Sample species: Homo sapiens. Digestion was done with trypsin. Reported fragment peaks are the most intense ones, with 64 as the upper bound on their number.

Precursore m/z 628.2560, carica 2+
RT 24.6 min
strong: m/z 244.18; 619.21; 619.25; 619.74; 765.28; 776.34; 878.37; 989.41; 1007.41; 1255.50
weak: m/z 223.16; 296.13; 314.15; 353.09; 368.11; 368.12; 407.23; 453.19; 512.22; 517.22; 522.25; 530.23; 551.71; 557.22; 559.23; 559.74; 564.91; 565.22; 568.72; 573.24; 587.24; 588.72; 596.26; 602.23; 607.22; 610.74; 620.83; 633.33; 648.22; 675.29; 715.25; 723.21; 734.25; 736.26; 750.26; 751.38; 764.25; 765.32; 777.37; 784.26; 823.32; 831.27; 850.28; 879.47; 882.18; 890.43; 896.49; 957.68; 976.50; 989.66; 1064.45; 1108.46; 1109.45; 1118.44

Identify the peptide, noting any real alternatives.
M[Oxidation]TELY[Phospho]DYPK
Confidence: probable

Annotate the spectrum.
407.23 [y3+] | 522.25 [y4+] | 596.26 [precursor-CH4SO++] | 619.25 [precursor-H2O++] | 619.74 [precursor-NH3++] | 734.25 [b5+] | 765.28 [y5+] | 831.27 [b6-H2O+] | 878.37 [y6+] | 989.41 [y7-H2O+] | 1007.41 [y7+] | 1108.46 [y8+] | 1255.50 [precursor+]